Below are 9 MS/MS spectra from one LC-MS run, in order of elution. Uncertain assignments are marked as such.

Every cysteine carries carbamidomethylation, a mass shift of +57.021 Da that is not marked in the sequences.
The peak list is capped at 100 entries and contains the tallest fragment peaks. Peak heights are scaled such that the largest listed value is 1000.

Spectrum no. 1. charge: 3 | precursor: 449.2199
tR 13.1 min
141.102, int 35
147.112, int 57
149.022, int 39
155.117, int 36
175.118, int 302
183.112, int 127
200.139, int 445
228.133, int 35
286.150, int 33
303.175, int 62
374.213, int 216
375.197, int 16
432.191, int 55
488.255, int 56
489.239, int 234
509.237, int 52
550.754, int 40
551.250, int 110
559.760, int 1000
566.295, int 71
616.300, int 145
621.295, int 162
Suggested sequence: NLTRDEQN[Deamidated]AQR
Certainty: medium, 70%
Alternative assignments: NLTRDEQ[Deamidated]NAQR [very low, 25%]
The site of the modification is ambiguous.
Marked peaks for the leading candidate:
- y9++, 559.760
- a2+, 200.139
- y1+, 175.118
- y4+, 489.239
- y3+, 374.213
- y10++, 616.300
- y9-NH3++, 551.250
- y2+, 303.175
- y8++, 509.237
- y9-H2O++, 550.754
- b2+, 228.133
- y2-NH3+, 286.150

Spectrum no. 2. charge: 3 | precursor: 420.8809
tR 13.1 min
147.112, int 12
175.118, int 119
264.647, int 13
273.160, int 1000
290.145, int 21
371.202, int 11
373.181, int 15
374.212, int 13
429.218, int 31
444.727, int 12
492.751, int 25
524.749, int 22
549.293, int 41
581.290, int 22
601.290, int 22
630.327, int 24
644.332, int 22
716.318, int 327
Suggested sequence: TRDVQ[Deamidated]DVRDR
Certainty: high, 98%
Marked peaks:
- y4++, 273.160
- b6+, 716.318
- y1+, 175.118
- y3-NH3+, 429.218
- b5+, 601.290
- y2+, 290.145
- b3+, 373.181
- y4-NH3++, 264.647
- y7++, 444.727
- int RDV, 371.202

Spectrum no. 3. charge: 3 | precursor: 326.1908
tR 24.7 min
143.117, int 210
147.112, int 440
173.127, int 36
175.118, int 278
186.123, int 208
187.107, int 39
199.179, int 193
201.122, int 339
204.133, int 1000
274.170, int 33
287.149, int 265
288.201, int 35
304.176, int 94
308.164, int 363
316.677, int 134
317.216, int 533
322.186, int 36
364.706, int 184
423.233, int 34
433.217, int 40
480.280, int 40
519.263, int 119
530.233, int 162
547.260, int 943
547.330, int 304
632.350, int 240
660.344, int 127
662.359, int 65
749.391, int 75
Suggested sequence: FRQ[Deamidated]NLLGK
Certainty: fairly high, 95%
Alternative assignments: FRQN[Deamidated]LLGK [very low, 5%]
The site of the modification is ambiguous.
Marked peaks for the leading candidate:
- y2+, 204.133
- b4+, 547.260
- y3+, 317.216
- y1+, 147.112
- b2-NH3+, 287.149
- a5+, 632.350
- y2-H2O+, 186.123
- b4-NH3+, 530.233
- b5+, 660.344
- a4+, 519.263
- b2+, 304.176
- b3+, 433.217
- y2-NH3+, 187.107

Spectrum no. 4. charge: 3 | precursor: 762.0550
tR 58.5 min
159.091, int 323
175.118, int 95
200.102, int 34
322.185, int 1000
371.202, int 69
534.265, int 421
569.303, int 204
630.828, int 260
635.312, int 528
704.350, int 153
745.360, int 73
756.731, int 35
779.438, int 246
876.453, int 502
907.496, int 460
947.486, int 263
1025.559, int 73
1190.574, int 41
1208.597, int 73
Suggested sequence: VDRPTPLQWN[Deamidated]QAIQTPDFR isolated at M+1
Certainty: fairly high, 85%
Marked peaks:
- y2+, 322.185
- y5+, 635.312
- y7+, 876.453
- b8+, 907.496
- y4+, 534.265
- immonium W, 159.091
- y8+, 947.486
- b7+, 779.438
- b5+, 569.303
- b12++, 704.350
- y1+, 175.118
- y6-H2O+, 745.360
- b10+, 1208.597
- b3+, 371.202
- y10+, 1190.574
- int QA, 200.102

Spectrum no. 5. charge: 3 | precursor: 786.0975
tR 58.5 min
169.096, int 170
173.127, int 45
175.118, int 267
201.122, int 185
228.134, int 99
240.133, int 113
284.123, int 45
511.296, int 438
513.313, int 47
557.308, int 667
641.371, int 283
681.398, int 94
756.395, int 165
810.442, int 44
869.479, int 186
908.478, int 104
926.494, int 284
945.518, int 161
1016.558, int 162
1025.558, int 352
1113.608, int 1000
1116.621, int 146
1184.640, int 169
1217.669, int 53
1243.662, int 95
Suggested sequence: GVAIKPSGDTVFAPADATVLAVQ[Deamidated]K
Certainty: medium, 80%
Marked peaks:
- y11+, 1113.608
- y11++, 557.308
- b11+, 1025.558
- b10+, 926.494
- int TV, 201.122
- int AP, 169.096
- y12+, 1184.640
- y10+, 1016.558
- y9+, 945.518
- int APA, 240.133
- b10-H2O+, 908.478
- b3+, 228.134
- b13+, 1243.662
- int PAD, 284.123
- int TV-CO, 173.127

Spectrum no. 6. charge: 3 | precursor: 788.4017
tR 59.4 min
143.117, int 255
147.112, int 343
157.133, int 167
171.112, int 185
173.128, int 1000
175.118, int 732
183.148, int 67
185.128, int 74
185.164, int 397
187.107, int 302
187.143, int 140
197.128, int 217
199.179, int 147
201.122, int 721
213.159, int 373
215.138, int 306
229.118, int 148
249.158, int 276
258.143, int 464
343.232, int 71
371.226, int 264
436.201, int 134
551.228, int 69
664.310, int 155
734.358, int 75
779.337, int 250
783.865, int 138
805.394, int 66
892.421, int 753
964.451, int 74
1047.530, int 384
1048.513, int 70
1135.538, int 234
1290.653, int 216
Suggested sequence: SIGIIANQPSVM[Oxidation]SGVLDIDSSDK isolated at M+1
Certainty: fairly high, 90%
Marked peaks:
- a2+, 173.128
- y8+, 892.421
- b2+, 201.122
- b3+, 258.143
- int VL-CO, 185.164
- int VL, 213.159
- y1+, 147.112
- int SV, 187.107
- b4+, 371.226
- int IG-CO, 143.117
- y7+, 779.337
- y11+, 1135.538
- int IG, 171.112
- int IA-CO, 157.133
- y6+, 664.310
- int LD, 229.118
- y4+, 436.201
- int IA, 185.128
- a4+, 343.232
- y10+, 1048.513
- y5+, 551.228

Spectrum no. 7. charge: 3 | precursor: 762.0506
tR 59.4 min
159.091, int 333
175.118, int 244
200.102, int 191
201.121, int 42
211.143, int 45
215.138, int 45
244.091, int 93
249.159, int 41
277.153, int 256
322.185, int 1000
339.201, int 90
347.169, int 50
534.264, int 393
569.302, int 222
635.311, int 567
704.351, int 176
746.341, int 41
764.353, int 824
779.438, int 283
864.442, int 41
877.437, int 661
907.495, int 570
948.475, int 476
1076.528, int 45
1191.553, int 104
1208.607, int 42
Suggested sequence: VDRPTPLQWN[Deamidated]QAIQ[Deamidated]TPDFR
Certainty: fairly high, 95%
Marked peaks:
- y2+, 322.185
- y6+, 764.353
- y7+, 877.437
- b8+, 907.495
- y5+, 635.311
- y8+, 948.475
- y4+, 534.264
- immonium W, 159.091
- b7+, 779.438
- y1+, 175.118
- b5+, 569.302
- int QA, 200.102
- b12++, 704.351
- y10+, 1191.553
- int N[Deamidated]Q, 244.091
- int PLQ, 339.201
- int PL, 211.143
- y9+, 1076.528
- b10+, 1208.607
- y6-H2O+, 746.341

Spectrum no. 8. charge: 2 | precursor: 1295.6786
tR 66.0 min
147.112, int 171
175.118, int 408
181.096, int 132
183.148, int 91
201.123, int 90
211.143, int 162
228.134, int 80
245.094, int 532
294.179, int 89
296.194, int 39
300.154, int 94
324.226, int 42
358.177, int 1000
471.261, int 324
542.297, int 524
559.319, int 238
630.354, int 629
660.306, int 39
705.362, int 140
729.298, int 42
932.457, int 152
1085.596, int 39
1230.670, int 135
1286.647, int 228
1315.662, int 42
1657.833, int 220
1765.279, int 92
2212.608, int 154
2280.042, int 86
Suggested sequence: M[Oxidation]PLIAYNINLDTDNLEIANNIAK isolated at M+1
Certainty: medium, 80%
Alternative assignments: MP[Oxidation]LIAYNINLDTDNLEIANNIAK isolated at M+1 [very low, 5%]
The site of the modification is ambiguous.
Marked peaks for the leading candidate:
- b3+, 358.177
- y6+, 630.354
- b2+, 245.094
- b5+, 542.297
- b4+, 471.261
- y5+, 559.319
- prec-NH3++, 1286.647
- y15+, 1657.833
- y1+, 147.112
- int PL, 211.143
- b6+, 705.362
- b2-CH4SO+, 181.096
- int PL-CO, 183.148
- y2-NH3+, 201.123
- b3-CH4SO+, 294.179
- int NI, 228.134
- int PLI, 324.226

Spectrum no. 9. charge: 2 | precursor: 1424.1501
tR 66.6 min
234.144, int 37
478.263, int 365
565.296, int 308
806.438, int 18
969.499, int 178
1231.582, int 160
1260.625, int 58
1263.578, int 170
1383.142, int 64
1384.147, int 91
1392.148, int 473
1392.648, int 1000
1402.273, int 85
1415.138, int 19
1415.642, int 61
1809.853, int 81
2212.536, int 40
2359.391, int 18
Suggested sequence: SSFPETM[Oxidation]NKWN[Deamidated]TFYQYLQSPFSK
Certainty: low, 55%
Alternative assignments: SSFPETM[Oxidation]N[Deamidated]KWNTFYQYLQSPFSK [very low, 15%]; SSFPETM[Oxidation]NKWNTFYQ[Deamidated]YLQSPFSK [very low, 5%]
The site of the modification is ambiguous.
Marked peaks for the leading candidate:
- prec-CH4SO++ M+1, 1392.648
- prec-CH4SO++, 1392.148
- y4+, 478.263
- y5+, 565.296
- y8+, 969.499
- y20++, 1263.578
- y20-CH4SO++, 1231.582
- y14+, 1809.853
- prec-NH3++, 1415.642
- y10+, 1260.625
- y2+, 234.144
- prec-H2O++, 1415.138
- y7+, 806.438

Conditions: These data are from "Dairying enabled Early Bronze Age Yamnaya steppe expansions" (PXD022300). Ancient dental calculus from individuals of the western Eurasian steppe, from the Eneolithic to the Late Bronze Age, was analysed by shotgun palaeoproteomics. The aim was to detect dietary milk proteins and their animal source, and to test whether dairying began at the start of the Early Bronze Age. Each run is one individual's calculus extract. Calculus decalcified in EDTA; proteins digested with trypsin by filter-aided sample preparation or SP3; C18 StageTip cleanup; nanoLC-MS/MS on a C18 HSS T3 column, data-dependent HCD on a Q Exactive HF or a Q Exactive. Recorded for this sample: organism: Homo sapiens; material: dental calculus (ancient). Cleavage enzyme: trypsin. The instrument used was Q Exactive HF.